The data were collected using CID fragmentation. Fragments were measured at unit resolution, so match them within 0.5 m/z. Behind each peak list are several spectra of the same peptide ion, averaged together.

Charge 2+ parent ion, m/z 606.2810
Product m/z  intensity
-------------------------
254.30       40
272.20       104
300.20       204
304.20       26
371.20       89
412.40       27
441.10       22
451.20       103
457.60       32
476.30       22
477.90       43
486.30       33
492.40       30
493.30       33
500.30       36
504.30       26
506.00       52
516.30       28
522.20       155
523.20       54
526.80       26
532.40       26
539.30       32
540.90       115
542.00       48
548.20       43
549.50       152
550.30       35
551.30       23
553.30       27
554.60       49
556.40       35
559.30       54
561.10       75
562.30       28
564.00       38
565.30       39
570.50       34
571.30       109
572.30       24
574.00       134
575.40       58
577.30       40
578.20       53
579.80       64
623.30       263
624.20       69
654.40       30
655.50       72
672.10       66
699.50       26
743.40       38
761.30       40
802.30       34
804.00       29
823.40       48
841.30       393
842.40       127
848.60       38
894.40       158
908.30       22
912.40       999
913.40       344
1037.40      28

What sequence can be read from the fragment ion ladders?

Precursor at m/z 606.2810 and 2+, hence neutral mass 1210.547 Da.

The y-ion series, read from the C-terminus, with a start of 19.018 (water plus a proton):
y2 304.20: +285.18 = possibly E + R, or V + W
y3 451.20: +147.00 = a gap consistent with F, or M(+15.99)
y4 522.20: +71.00 = A
y5 623.30: +101.10 = T
y7 841.30: +218.00 = possibly A + F, or A + M(+15.99), or C + D, or M + S
y8 912.40: +71.10 = A
From the final y ion to the full peptide (MH+): 299.15 = possibly L/I + W

The b ions, taken from the N-terminus, build up from a proton (1.007):
b2 300.20: +299.19 = possibly L/I + W
b3 371.20: +71.00 = A
b ion 761.30: +390.10 = an unread stretch
b ion 1037.40: +276.10 = possibly E + F, or E + M(+15.99), or L/I + Y
Interval from the last b ion to the full peptide (MH+ less H2O): 156.14 = R

From b 1037.40, y 304.20 and the neutral mass: 129.04 = E

These steps get as far as {299.19}A{218.00}TA{147.00}ER, leaving the gaps open.

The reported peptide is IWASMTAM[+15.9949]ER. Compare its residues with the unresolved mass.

299.19 Da is IW, whose residues add up to 299.163.
218.00 Da is SM, whose residues add up to 218.073.
147.00 Da is M[+15.9949], whose residues add up to 147.035.
Total: 1210.547 Da calculated, 1210.547 Da from the precursor.

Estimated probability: 99%
Assigned peaks: 912.40 -> y8; 841.30 -> y7; 913.40 -> y8 13C; 623.30 -> y5; 300.20 -> b2; 894.40 -> y8-H2O; 522.20 -> y4; 842.40 -> y7 13C; 540.90 -> y9-H2O^2; 571.30 -> b5-H2O; 272.20 -> a2; 451.20 -> y3; 371.20 -> b3; 624.20 -> y5 13C; 523.20 -> y4 13C; 823.40 -> y7-H2O; 761.30 -> b7; 743.40 -> b7-H2O; 1037.40 -> b9; 504.30 -> y4-H2O; 304.20 -> y2; 572.30 -> b5-H2O 13C